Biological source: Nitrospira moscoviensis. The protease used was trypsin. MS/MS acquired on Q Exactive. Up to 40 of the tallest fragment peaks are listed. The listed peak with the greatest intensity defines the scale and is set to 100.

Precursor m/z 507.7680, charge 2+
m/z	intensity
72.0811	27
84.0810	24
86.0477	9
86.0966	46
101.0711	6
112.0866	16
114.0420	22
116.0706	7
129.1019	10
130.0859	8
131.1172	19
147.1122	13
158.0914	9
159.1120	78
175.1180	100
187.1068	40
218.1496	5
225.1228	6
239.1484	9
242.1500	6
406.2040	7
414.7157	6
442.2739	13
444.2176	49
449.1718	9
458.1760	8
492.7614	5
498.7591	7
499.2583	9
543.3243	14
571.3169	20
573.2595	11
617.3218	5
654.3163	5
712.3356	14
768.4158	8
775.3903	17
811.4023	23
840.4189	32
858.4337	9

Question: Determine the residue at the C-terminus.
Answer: Arginine, written R.

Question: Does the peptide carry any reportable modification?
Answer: Nope.

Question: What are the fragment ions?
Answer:
- 175.1180: y1
- 159.1120: a2
- 444.2176: y4
- 187.1068: b2
- 840.4189: b8
- 72.0811: immonium V
- 811.4023: y7-NH3
- 571.3169: b5
- 112.0866: immonium R-NH3
- 543.3243: a5
- 712.3356: y6-NH3
- 442.2739: b4
- 573.2595: y5
- 158.0914: y1-NH3
- 499.2583: precursor-NH3++
- 406.2040: y7-NH3++
- 498.7591: precursor-H2O++
- 414.7157: y7++

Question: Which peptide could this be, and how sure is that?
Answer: SVVREPGDR - highly likely

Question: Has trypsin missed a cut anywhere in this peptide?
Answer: 1 altogether: after R4.

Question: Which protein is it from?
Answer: Transcription termination/antitermination protein NusA (nusA, A0A0K2GIS2), residues 224 to 232.